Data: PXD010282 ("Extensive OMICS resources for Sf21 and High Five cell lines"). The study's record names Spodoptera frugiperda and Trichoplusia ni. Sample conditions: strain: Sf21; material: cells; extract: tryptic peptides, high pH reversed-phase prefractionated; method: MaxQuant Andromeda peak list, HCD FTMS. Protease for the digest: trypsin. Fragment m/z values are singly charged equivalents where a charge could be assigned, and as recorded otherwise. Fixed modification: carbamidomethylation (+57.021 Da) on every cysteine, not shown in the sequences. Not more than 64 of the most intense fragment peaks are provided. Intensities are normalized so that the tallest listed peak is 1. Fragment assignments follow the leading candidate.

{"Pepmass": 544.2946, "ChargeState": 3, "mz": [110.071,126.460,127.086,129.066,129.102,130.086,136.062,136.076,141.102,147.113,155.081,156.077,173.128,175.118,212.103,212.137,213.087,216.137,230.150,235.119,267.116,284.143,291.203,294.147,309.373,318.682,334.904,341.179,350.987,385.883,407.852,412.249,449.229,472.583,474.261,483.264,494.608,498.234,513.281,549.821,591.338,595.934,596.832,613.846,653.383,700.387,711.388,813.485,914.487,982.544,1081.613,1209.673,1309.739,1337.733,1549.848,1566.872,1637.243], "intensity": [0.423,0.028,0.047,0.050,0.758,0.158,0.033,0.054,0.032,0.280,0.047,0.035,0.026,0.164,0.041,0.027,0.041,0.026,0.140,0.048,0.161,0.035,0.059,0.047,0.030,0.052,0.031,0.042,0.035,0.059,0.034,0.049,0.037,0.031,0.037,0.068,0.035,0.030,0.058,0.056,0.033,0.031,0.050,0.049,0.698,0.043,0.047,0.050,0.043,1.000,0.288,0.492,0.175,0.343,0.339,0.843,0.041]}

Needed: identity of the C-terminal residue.
It is lysine (K).

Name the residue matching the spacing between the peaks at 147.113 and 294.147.
Gap 147.034: methionine (M) with oxidation, residue mass 147.035.

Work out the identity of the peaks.
y1 +K 147.113, y2 +M(ox) 294.147, b5 653.383, b8 +TID 982.544, b9 +V 1081.613, b10 +Q 1209.673, b11 +Q 1337.733, y1-H2O 129.102, y1-NH3 130.086, y2-CH4SO 230.150, b5-NH3++ 318.682, b8-NH3++ 483.264, b10-NH3++ 596.832, a11 1309.739, int. PD 213.087

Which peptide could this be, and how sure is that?
RRKPDTIDVQQM(ox)K, probability 0.99